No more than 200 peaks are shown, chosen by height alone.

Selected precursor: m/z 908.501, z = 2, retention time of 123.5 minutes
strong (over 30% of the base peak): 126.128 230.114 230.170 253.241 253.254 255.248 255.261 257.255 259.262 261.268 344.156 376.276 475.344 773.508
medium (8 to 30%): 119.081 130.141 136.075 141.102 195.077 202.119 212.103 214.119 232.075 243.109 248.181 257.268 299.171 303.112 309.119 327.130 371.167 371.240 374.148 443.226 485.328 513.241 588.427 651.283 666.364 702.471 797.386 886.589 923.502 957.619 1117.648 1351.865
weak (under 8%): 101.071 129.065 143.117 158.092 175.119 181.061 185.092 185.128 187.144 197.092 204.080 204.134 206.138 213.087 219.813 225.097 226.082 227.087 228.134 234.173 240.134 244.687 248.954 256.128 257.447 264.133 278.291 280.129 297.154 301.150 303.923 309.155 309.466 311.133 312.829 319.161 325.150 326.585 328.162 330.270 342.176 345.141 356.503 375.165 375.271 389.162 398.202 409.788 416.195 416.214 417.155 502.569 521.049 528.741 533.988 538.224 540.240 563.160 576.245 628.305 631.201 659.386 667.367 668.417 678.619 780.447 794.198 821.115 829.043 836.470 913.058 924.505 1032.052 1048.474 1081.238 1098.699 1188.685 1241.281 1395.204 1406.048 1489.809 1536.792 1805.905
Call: TQNVNAAC[Carbamidomethyl]AIANIVK[TMT6plex]
Posterior probability: 99%
Runners-up: none in contention
Modified residues: carbamidomethylation on C8 and a TMT 6/10/11-plex tag on K15 | Theoretical neutral mass: 1814.9876 Da | Intensity explained: 38% | Backbone bonds with an ion: 10 of 14 | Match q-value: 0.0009 | Measured neutral mass: 1814.987 Da | Order not fixed by the main ion series: T1-Q2, N5-A6, A7-A9
Peak labels: 230.114 b2, 230.170 whole tag, 376.276 y1, 475.344 y2, 344.156 b3, 773.508 y5, 126.128 reporter, 702.471 y4, 886.589 y6, 303.112 internal-AAC[Carbamidomethyl], 327.130 b3-NH3, 130.141 reporter, 212.103 b2-H2O, 299.171 internal-IAN, 588.427 y3, 443.226 b4, 374.148 internal-AAC[Carbamidomethyl]A, 202.119 a2, 328.162 internal-NVN, 416.195 internal-AC[Carbamidomethyl]AI, 628.305 b6, 213.087 b2-NH3, 101.071 immonium Q, 342.176 internal-QNV, 540.240 b5-NH3, 417.155 internal-NAAC[Carbamidomethyl]

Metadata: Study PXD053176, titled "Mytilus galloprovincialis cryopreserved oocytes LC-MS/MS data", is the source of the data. The sample was obtained from Mytilus galloprovincialis. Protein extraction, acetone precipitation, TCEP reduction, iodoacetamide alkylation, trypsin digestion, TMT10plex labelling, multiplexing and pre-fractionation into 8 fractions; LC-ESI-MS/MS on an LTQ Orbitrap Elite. Experimental condition: material: oocytes; multiplexed conditions: seawater control, DMSO 1.5 M, ethylene glycol 1.5 M, each cryoprotectant with flash freezing or monitored slow freezing; fraction: 4. Protease used: trypsin. Analysis was carried out on LTQ Orbitrap Elite.